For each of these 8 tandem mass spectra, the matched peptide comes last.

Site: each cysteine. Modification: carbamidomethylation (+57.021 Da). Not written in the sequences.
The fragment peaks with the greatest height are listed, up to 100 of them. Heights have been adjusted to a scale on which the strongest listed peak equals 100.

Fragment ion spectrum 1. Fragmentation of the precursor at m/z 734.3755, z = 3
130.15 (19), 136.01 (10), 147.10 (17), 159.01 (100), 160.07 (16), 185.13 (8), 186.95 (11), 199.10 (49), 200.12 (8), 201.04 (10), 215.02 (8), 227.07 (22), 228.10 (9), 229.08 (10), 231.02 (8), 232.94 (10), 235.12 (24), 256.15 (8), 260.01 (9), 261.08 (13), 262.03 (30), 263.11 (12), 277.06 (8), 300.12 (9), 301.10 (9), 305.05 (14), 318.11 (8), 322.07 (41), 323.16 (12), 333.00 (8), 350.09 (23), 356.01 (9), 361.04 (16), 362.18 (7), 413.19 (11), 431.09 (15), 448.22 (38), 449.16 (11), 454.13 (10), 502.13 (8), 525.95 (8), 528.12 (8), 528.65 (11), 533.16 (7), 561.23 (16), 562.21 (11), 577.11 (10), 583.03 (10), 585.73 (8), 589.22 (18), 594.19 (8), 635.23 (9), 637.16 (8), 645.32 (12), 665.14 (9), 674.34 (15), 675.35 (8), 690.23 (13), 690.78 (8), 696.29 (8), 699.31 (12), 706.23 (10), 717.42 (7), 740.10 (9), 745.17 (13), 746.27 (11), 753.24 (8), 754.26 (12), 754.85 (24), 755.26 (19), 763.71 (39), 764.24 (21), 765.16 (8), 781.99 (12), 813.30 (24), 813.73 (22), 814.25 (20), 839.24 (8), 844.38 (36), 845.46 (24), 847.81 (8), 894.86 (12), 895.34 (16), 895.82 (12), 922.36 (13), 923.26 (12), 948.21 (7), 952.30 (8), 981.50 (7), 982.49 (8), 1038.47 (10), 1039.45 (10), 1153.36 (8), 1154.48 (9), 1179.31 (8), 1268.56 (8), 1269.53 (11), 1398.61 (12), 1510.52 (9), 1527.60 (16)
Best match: LLWYVEEDDGHGLLLSVDK, probability 0.99
Chemical formula: C101H153N23O32
Taxon: Trichodesmium erythraeum
Marked peaks: imm. Y 136.01; y(1) 147.10; imm. W 159.01; a(2) 199.10; b(2) 227.07; y(2) 262.03; y(3) 361.04; b(3) 413.19; y(4)-NH3 431.09; y(4) 448.22; y(4) iso1 449.16; y(5) 561.23; y(11)^2+ 577.11; y(12)^2+ 635.23; y(6) 674.34; y(14)^2+ 763.71; y(15)^2+ 813.30; y(8) 844.38; y(8) iso1 845.46; y(16)^2+ 895.34; y(9) 981.50; y(10) 1038.47; y(12) 1268.56; b(13) 1527.60

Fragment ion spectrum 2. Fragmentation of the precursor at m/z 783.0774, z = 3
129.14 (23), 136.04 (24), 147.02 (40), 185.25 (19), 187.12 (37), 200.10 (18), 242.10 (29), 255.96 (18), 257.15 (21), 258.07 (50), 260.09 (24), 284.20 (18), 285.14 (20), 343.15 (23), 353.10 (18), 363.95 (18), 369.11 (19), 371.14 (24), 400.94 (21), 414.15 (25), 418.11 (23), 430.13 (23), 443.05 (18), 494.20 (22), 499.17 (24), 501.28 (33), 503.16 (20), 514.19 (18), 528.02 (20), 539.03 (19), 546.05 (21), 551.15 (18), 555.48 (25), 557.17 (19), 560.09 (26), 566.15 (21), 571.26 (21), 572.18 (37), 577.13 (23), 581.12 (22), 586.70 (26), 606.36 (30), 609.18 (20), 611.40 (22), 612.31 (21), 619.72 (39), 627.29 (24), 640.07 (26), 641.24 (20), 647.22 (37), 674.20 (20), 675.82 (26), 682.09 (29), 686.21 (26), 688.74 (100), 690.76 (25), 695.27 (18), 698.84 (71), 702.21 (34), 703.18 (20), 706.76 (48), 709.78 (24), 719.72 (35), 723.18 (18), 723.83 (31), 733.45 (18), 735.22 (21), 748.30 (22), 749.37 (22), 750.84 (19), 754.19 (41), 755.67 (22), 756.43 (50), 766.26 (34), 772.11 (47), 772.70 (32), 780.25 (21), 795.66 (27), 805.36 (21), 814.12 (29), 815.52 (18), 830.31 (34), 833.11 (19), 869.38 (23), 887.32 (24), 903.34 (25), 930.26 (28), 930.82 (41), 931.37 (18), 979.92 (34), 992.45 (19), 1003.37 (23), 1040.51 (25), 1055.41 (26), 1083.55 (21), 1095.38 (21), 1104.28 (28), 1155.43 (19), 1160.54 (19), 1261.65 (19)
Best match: SSTIVMQTTHTGSETTLAQIIK, probability 0.99
Chemical formula: C99H171N27O36S
Taxon: Trichodesmium erythraeum
Marked peaks: y(1) 147.02; y(3)^2+ 187.12; b(3)-H2O 258.07; y(2) 260.09; b(4)-H2O 371.14; y(4) 501.28; y(5) 572.18; y(11)^2+ 581.12; y(21)^3+ 754.19; b(8)-H2O 830.31; y(8) 887.32; y(17)^2+ 930.82; y(18)^2+ 979.92; y(11) 1160.54; y(12) 1261.65

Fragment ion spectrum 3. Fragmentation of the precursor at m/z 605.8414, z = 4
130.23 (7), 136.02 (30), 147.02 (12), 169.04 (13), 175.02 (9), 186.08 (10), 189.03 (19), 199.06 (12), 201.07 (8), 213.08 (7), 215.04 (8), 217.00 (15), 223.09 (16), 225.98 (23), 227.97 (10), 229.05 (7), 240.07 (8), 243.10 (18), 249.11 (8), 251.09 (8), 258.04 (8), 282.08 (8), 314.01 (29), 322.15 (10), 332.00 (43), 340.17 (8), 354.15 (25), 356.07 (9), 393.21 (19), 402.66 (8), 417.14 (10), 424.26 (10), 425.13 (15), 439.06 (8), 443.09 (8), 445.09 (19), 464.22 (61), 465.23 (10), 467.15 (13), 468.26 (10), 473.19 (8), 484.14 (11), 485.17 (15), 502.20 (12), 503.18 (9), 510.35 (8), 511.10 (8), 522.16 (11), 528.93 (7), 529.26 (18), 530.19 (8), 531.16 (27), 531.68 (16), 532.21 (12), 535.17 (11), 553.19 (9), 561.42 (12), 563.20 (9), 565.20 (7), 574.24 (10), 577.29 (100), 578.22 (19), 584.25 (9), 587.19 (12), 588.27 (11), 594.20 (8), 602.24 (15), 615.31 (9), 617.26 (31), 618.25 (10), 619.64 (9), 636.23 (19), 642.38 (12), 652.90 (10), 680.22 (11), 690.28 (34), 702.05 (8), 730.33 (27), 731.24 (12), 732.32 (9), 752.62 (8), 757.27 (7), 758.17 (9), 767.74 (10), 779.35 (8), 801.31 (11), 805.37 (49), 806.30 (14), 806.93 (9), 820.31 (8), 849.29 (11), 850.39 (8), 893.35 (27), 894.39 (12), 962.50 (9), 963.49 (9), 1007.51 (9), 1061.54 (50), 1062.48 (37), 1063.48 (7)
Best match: KHWIANVLVPAGQLYLDQGAVK, probability 0.99
Chemical formula: C113H178N30O29
Taxon: Trichodesmium erythraeum
Marked peaks: imm. Y 136.02; y(1) 147.02; b(2)-NH3 249.11; b(7)^2+ 425.13; y(5)-NH3 485.17; y(5) 502.20; b(4) 565.20; b(11)^2+ 615.31; y(6) 617.26; b(5) 636.23; y(13)^2+ 680.22; y(7) 730.33; y(7) iso1 731.24; b(8) 962.50; b(9) 1061.54; b(9) iso1 1062.48

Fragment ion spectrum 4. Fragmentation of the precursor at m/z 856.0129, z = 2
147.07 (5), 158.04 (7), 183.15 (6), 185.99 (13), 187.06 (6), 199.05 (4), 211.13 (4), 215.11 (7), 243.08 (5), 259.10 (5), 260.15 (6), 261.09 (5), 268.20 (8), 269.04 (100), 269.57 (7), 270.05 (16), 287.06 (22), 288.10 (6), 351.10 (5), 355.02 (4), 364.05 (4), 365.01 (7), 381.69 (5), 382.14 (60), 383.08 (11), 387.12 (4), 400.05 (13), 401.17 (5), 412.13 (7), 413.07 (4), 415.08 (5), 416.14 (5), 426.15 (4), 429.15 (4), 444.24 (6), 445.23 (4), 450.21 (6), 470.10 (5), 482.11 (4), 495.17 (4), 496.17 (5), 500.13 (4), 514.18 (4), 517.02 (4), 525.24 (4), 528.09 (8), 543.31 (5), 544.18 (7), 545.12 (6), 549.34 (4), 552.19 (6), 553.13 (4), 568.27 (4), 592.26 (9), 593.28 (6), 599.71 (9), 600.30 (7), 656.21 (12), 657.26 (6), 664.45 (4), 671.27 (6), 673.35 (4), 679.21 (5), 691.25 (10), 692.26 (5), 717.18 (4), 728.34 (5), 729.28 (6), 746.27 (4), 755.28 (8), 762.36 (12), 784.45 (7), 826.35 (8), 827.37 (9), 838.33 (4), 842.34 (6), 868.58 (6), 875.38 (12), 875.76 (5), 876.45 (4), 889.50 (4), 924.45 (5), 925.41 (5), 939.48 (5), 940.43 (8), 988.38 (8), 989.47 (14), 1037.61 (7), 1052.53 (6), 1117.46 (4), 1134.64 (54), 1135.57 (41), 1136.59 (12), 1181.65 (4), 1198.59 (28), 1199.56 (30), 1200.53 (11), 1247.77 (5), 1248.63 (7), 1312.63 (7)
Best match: NATIIPLGM[Oxidation]LQVALLK, probability 0.99
Chemical formula: C78H139N19O21S
Taxon: Trichodesmium erythraeum
Marked peaks: y(1) 147.07; a(2) 158.04; b(2) 185.99; y(2)-NH3 243.08; a(3) 259.10; y(2) 260.15; b(3)-H2O 269.04; b(3) 287.06; b(4)-H2O 382.14; b(4) 400.05; b(4) iso1 401.17; y(4) 444.24; b(5)-H2O 495.17; b(5)-NH3 496.17; y(5)-H2O 525.24; y(5) 543.31; b(6)-H2O 592.26; y(11)^2+ 599.71; y(12)^2+ 656.21; y(6) 671.27; b(8)-H2O 762.36; y(7) 784.45; y(11)-NH3 1181.65; y(11) 1198.59

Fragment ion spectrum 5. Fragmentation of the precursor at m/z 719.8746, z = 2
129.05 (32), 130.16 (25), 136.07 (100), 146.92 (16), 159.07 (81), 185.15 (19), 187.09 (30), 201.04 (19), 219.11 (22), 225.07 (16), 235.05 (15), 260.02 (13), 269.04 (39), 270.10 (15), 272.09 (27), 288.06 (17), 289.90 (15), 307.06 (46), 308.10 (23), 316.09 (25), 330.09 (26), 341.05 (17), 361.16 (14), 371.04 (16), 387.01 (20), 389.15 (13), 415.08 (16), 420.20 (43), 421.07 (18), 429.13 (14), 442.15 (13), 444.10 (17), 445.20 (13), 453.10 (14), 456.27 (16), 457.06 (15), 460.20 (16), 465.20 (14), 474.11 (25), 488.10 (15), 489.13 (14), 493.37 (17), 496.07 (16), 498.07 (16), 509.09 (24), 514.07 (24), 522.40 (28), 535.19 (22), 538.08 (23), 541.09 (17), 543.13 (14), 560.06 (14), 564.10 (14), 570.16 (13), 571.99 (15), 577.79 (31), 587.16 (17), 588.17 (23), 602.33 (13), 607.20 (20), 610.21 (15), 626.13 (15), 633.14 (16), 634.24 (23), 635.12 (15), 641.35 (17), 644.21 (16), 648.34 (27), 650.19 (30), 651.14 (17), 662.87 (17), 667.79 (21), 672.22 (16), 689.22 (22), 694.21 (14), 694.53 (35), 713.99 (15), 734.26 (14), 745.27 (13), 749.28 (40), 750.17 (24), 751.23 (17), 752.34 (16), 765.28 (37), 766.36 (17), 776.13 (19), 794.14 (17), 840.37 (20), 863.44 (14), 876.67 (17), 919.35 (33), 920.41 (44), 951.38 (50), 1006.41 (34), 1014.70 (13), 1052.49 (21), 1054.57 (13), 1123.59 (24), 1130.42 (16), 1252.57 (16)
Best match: SVEATGEYQLTIK, probability 0.99
Chemical formula: C63H103N15O23
Taxon: Trichodesmium erythraeum
Marked peaks: y(1)-H2O 129.05; imm. Y 136.07; y(1) 146.92; a(2) 159.07; b(2) 187.09; y(2) 260.02; a(3) 288.06; b(3) 316.09; y(3) 361.16; b(4) 387.01; y(4)-H2O 456.27; a(5) 460.20; y(4) 474.11; b(5) 488.10; y(5) 602.33; y(6) 765.28; y(6) iso1 766.36; y(8) 951.38; y(9) 1052.49; y(10) 1123.59; y(11) 1252.57

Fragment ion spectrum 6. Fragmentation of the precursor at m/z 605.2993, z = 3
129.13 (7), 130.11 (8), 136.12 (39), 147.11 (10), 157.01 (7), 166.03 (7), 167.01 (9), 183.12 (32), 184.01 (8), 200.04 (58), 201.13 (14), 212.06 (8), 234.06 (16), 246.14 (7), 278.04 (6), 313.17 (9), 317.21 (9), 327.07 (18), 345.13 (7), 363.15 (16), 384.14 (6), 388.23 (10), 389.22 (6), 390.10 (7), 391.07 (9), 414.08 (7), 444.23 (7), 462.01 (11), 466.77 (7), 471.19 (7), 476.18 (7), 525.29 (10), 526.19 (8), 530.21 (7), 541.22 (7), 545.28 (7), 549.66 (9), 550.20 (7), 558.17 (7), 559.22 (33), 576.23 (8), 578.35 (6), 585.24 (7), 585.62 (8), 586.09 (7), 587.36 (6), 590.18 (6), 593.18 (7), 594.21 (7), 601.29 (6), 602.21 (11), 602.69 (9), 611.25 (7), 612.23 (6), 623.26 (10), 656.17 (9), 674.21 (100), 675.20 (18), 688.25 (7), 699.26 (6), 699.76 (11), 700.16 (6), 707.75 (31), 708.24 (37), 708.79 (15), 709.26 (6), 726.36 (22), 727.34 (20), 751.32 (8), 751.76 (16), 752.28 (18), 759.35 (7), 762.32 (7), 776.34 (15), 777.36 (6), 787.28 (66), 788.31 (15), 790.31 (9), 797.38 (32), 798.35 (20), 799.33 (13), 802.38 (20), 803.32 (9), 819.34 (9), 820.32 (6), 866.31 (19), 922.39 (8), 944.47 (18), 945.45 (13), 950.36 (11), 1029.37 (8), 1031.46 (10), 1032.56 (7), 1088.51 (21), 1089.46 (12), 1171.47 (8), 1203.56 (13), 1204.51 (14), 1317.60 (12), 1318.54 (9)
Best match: AQLSPNDGSFASNHAAVK, probability 0.99
Chemical formula: C77H120N24O27
Taxon: Trichodesmium erythraeum
Marked peaks: y(1)-H2O 129.13; y(1) 147.11; b(2)-NH3 183.12; b(2) 200.04; y(2) 246.14; b(3) 313.17; y(3) 317.21; y(4) 388.23; y(5) 525.29; y(12)^2+ 602.21; b(6) 611.25; y(14)^2+ 707.75; y(7) or b(7) 726.36; y(15)^2+ 751.76; b(16)-NH3^2+ or b(16)-H2O^2+ 776.34; y(8) 797.38; y(8) iso1 798.35; y(9) 944.47; y(9) iso1 945.45; y(10) 1031.46; y(10) iso1 1032.56; y(11) or b(11) 1088.51; y(12) 1203.56; y(13) 1317.60; y(13) iso1 1318.54

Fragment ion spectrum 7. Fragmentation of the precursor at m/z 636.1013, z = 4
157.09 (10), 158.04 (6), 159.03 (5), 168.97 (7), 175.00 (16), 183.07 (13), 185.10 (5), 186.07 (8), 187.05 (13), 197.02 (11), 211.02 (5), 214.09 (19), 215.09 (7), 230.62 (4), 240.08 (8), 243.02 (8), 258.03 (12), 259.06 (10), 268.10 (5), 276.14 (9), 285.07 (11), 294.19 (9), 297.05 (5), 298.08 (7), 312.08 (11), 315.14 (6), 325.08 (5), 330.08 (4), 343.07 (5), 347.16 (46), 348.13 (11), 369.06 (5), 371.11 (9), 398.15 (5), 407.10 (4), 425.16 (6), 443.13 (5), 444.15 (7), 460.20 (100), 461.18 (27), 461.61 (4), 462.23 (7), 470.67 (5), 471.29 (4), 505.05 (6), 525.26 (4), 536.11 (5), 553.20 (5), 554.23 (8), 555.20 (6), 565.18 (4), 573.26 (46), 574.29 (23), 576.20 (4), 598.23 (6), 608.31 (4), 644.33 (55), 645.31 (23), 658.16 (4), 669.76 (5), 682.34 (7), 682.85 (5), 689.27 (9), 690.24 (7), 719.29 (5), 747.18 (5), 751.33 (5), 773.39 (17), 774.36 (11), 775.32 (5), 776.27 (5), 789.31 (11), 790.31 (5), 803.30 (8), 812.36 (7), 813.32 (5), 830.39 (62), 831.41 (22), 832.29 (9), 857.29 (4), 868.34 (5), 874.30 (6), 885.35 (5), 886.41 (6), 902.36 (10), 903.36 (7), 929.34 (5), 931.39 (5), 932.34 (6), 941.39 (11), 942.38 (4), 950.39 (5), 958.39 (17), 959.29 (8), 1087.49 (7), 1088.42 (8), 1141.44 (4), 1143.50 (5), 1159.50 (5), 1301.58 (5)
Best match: VNAGYFHLKPITLEQGEAILATR, probability 0.99
Chemical formula: C116H185N31O33
Taxon: Trichodesmium erythraeum
Marked peaks: y(1)-H2O 157.09; y(1) 175.00; a(2) 186.07; b(2)-NH3 197.02; b(2) 214.09; y(4)^2+ 230.62; y(2)-H2O 258.03; b(3)-NH3 268.10; y(2) 276.14; b(3) 285.07; b(4)-NH3 325.08; y(3)-NH3 330.08; y(3) 347.16; y(4) 460.20; y(4) iso1 461.18; y(5) 573.26; y(5) iso1 574.29; y(6) 644.33; y(6) iso1 645.31; y(7) 773.39; y(7) iso1 774.36; b(7) 789.31; b(7) iso1 790.31; y(8)-H2O 812.36; y(8) 830.39; y(8) iso1 831.41; b(8) 902.36; b(8) iso1 903.36; y(9)-NH3 941.39; y(9)-NH3 iso1 942.38; y(9) 958.39; y(9) iso1 959.29; y(10) 1087.49; y(12) 1301.58

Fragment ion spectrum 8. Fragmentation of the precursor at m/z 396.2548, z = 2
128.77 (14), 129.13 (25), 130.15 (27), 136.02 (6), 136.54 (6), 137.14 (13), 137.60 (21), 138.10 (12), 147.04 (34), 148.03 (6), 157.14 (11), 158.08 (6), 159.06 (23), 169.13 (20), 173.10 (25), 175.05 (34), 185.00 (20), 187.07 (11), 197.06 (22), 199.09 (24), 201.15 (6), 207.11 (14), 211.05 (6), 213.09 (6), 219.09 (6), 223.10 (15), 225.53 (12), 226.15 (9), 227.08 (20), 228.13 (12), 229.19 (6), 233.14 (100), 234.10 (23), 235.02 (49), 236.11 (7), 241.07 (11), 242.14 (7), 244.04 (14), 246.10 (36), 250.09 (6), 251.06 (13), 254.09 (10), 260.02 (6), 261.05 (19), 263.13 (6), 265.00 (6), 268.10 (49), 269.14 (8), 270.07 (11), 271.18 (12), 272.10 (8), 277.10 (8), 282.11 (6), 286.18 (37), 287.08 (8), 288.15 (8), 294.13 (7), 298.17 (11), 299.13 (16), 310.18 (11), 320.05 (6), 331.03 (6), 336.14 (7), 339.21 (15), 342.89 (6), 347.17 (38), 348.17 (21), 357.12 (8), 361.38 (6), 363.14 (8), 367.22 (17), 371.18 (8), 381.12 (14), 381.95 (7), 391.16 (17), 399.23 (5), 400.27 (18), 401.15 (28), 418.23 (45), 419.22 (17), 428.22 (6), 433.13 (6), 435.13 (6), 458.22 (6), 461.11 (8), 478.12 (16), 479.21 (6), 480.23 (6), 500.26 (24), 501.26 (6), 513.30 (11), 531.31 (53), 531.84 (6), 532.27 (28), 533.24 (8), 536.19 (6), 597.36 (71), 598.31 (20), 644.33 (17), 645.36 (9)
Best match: FLIATVK, probability 0.99
Chemical formula: C39H66N8O9
Marked peaks: y(1) 147.04; a(2) 233.14; y(2) 246.10; b(2) 261.05; y(3) 347.17; y(4)-NH3 401.15; y(4) 418.23; y(4) iso1 419.22; y(5)-H2O 513.30; y(5) 531.31; y(6) 644.33

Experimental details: The analysed material came from Trichodesmium erythraeum IMS101. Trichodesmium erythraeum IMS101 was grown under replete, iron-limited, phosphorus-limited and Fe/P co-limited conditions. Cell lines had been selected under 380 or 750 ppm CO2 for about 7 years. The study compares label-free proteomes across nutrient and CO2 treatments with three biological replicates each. Sample conditions: strain: IMS101. Proteins were proteolysed with trypsin. Spectra were acquired on Orbitrap Fusion. MS2 resolution: low (0.5 m/z tolerance).